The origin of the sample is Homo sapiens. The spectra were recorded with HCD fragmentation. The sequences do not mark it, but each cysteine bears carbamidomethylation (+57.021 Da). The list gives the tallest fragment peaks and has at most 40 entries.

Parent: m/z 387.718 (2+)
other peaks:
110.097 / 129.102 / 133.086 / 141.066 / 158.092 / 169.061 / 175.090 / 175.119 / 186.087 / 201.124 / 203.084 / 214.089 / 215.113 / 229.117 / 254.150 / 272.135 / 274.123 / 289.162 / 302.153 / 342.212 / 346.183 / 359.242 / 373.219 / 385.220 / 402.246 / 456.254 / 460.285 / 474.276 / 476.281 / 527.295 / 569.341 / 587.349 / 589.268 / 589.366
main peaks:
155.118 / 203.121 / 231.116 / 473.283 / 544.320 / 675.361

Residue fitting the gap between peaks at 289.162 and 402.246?
Subtraction gives 113.084, which matches the residue mass of leucine or isoleucine (L/I) (113.084).

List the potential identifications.
VMAALGGR (99%)

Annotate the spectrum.
y6 544.320
a2 203.121
y5 473.283
y7 675.361
b2 231.116
y4 402.246
y3 289.162
y1 175.119
y3-NH3 272.135
b3 302.153
y1-NH3 158.092
y4-NH3 385.220
y5-NH3 456.254
MA-CO internal 175.090
MAA internal 274.123
y6-NH3 527.295
MA internal 203.084
y2-NH3 215.113